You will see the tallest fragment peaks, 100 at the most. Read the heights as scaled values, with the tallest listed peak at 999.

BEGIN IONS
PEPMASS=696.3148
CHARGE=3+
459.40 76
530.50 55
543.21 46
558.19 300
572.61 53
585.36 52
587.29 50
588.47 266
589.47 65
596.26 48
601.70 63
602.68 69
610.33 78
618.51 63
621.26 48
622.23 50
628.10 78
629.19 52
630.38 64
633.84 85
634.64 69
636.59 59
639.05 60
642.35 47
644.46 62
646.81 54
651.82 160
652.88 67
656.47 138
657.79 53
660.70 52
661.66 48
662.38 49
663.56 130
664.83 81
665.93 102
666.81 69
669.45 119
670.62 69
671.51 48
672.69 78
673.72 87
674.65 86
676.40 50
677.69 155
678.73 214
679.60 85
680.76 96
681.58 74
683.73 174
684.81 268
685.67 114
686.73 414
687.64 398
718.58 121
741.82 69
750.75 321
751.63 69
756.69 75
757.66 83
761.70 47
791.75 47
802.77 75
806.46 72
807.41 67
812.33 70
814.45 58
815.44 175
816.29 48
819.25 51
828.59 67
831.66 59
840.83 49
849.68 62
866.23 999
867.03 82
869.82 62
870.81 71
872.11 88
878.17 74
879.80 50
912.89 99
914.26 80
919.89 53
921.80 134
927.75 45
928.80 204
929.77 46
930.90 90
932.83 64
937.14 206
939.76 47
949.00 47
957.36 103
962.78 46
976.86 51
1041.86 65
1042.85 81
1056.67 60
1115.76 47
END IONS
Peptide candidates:
#1 DVSIMHEDESENLENVAR, good, 95%
Modified residues: none; Molecular formula: C84H135N25O35S; Precursor error: -2.3 ppm; Bonds covered: 7 of 17; From protein: Phosphotransferase (SELMODRAFT_269299, D8SWF6); Residues: 348-365; Organism: Selaginella moellendorffii; Measured neutral mass: 2085.923 Da; Residues whose order the peaks leave open: D1-V2, S3-E9, S10-L13
Annotated peaks:
459.40 y(4)
588.47 y(5) +E
937.14 y(16)(2+)
1056.67 b(9)
750.75 b(13)(2+)
872.11 b(15)(2+) +EN
921.80 b(16)(2+) +V
957.36 b(17)(2+) +A
589.47 y(5) iso1

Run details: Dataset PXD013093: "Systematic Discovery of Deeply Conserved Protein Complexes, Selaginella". The origin of the sample is Selaginella moellendorffii. Sample conditions: run type: fraction series; material: green tissue; extract: native protein extract, size exclusion chromatography; fraction: SEC fraction 20. Protease used: trypsin. These spectra were measured on Orbitrap Fusion Lumos. The fragment scans are low resolution (about ±0.5 m/z).